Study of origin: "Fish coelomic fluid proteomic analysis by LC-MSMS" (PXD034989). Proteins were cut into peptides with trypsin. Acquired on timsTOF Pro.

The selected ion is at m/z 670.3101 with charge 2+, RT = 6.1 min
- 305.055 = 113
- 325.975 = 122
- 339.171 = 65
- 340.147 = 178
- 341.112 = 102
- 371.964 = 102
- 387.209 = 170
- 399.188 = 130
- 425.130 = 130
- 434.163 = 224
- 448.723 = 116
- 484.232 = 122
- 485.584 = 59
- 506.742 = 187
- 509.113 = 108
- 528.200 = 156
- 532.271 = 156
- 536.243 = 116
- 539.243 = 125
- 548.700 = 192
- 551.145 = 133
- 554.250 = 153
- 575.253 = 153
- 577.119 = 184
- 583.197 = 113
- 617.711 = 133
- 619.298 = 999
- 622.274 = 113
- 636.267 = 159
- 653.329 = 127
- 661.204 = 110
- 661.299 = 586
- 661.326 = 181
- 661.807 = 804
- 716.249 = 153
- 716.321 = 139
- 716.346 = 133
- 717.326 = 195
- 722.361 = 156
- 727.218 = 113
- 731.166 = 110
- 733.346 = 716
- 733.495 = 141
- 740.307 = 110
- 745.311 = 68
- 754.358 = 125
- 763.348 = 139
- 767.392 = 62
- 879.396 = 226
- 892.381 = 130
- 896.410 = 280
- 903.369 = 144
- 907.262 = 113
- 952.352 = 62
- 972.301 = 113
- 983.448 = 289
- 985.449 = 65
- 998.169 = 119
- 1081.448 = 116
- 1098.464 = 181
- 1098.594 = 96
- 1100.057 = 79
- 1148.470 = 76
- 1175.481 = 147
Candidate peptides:
#1 QIDSYNSEQQK (99%)
Modified residues: none; Mass error: +0.4 ppm; Matched intensity: 34%; Cleavages seen: 6 of 10; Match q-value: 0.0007
Peak assignments:
340.147 → b(3)-NH3
532.271 → y(4)
619.298 → y(5)
661.299 → parent-H2O++
716.321 → y(6)-NH3
733.346 → y(6)
896.410 → y(7)
983.448 → y(8)
1081.448 → y(9)-NH3
1098.464 → y(9)
1175.481 → b(10)-H2O